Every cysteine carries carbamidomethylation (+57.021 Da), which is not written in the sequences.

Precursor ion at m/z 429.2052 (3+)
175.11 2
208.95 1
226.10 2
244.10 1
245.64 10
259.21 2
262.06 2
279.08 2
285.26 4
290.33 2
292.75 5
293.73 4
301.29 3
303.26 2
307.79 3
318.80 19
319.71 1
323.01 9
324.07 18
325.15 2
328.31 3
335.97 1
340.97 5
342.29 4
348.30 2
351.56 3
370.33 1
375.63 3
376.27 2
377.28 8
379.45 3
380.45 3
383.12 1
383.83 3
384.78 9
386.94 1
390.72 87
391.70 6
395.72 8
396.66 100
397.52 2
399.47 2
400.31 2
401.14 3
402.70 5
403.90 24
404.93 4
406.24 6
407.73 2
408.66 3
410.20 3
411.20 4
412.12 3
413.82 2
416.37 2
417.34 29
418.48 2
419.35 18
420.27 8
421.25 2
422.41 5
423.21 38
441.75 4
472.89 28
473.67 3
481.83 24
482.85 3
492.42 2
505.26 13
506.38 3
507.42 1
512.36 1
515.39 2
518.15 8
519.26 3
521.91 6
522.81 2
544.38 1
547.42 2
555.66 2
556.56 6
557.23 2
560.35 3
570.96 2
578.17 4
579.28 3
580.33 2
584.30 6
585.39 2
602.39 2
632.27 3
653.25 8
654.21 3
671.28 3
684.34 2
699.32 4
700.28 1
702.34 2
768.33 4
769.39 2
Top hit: KNSSTSTSSSGSR
Probability correct: 0.99
Next best: none in contention
Modified residues: none
Chemical formula: C47H84N18O24
Mass error: +2.5 ppm
Matched intensity: 14%
Bond coverage: 3 of 12
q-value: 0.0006
From protein: G-protein coupled receptor 161 (Gpr161, B2RPY5)
Location: 256-268
Species: Mus musculus
Stretches of unproven order: K1-S4, S6-S9, S10-R13
Peak labels: 406.24 (y(4)+); 768.33 (y(8)+); 384.78 (y(8)++); 417.34 (b(4)+); 518.15 (b(5)+); 423.21 (p-H2O+++); 418.48 (b(4)+ M+1); 519.26 (b(5)+ M+1); 769.39 (y(8)+ M+1)

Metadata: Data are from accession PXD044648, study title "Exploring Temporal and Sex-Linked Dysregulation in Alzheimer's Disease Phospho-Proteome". Species: Mus musculus. Experimental condition: material: hippocampus; time: 9 months of age; extract: TiO2-enriched phosphopeptides. The digest was prepared with trypsin. Instrument: LTQ Orbitrap Elite, CID. MS2 resolution: low (0.5 m/z tolerance).